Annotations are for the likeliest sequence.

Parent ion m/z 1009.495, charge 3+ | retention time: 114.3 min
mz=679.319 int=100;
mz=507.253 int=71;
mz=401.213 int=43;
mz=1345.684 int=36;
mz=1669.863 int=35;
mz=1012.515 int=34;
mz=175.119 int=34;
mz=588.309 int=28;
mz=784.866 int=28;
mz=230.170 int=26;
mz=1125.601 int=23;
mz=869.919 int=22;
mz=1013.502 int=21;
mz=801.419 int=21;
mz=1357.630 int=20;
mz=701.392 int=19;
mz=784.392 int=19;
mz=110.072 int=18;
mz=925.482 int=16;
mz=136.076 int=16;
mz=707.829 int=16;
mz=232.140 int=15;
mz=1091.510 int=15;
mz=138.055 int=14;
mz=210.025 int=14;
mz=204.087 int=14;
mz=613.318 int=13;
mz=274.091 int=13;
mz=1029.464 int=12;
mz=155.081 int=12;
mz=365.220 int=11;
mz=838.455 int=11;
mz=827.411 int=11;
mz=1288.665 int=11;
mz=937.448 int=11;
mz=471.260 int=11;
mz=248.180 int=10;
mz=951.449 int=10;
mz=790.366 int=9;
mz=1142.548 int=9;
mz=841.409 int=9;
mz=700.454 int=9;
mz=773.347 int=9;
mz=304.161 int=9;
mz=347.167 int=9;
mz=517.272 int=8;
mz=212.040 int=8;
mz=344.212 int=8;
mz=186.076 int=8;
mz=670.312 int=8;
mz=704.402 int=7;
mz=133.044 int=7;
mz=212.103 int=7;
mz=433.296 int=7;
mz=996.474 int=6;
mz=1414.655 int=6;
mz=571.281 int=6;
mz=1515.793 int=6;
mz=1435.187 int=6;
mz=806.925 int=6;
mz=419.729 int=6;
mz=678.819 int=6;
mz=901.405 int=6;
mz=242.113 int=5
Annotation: {"175.12": "y1", "304.16": "y2", "517.27": "y4", "588.31": "y5", "701.39": "y6", "838.46": "y7", "419.73": "y7^2", "925.48": "y8", "1012.52": "y9", "1125.60": "y10", "1288.67": "y11", "1345.68": "y12", "1515.79": "y14", "806.93": "y15^2", "1669.86": "y16", "344.21": "b1", "801.42": "b4", "401.21": "b4^2", "1013.50": "b6", "507.25": "b6^2", "571.28": "b7^2", "1357.63": "b9", "679.32": "b9^2", "1414.66": "b10", "707.83": "b10^2", "784.87": "b12^2", "841.41": "b13^2", "869.92": "b14^2", "951.45": "b15^2", "784.39": "b4-NH3", "996.47": "b6-NH3", "670.31": "b9-H2O^2", "155.08": "int GP", "212.10": "int GPG", "110.07": "immonium H", "136.08": "immonium Y", "230.17": "whole tag"}
ID: [TMT6plex]-NWRDPDQTDGPGLGYLSSHIANVER, probability 90%
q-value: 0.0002
From protein: Gelsolin (Gsn, P13020)
Protein positions: 393-417
Order taken from the database: W2-D4, P5-D6, T8-D9, N22-V23

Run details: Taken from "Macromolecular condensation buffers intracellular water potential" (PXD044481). Origin (species): Mus musculus. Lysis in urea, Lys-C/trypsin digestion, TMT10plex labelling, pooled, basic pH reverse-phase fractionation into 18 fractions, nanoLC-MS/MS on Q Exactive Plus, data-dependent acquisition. Sample details: material: primary lung fibroblasts; tmt channels: control, hypoosmotic, hyperosmotic, low temperature, high temperature (duplicates) mixed in one run. Digestion: trypsin. MS/MS fragmentation: HCD.